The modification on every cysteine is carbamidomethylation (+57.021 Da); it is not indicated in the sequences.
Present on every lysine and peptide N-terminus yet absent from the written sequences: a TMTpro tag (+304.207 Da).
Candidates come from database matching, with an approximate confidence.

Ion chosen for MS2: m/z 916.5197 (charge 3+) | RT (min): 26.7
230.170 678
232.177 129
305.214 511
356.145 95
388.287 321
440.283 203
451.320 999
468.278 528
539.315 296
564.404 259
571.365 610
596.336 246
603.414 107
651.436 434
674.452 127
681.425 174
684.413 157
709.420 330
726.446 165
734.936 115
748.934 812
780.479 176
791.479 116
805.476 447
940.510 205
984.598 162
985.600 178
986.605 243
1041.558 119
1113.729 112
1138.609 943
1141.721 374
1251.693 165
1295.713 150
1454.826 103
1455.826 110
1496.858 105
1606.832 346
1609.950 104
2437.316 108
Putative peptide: YAGLKPEELPTCESLK (0.99)
Mods: only the fixed ones
Molecular formula: C105[13C]21H206N22[15N]6O36S
Calculated mass: 2746.5397 Da
Error: -0.9 ppm
Bond coverage: 14 of 15
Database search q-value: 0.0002
Observed mass: 2746.537 Da
Fragment ions:
451.320	y1
1138.609	y7
748.934	b8++
571.365	b5++
468.278	b1
305.214	whole tag
805.476	b9++
651.436	y3
1141.721	b5
1606.832	y11
709.420	b4
539.315	b2
564.404	y2
596.336	b3
940.510	y5
440.283	a1
780.479	y4
681.425	a4
1251.693	y8
684.413	b7++
674.452	internal AGLK
1041.558	y6
1113.729	a5
603.414	internal GLK
1496.858	b8
1609.950	b9
356.145	internal PEE

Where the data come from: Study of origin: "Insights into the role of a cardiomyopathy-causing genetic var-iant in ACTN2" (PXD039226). The sample material stems from Mus musculus. Recorded for this sample: strain: C57BL/6J; material: embryonic heart ventricle; time: embryonic day 15.5; multiplexed genotypes: wild type and homozygous Actn2 p.Met228Thr (6 each). Proteolysis was carried out with trypsin. Instrument | Q Exactive HF.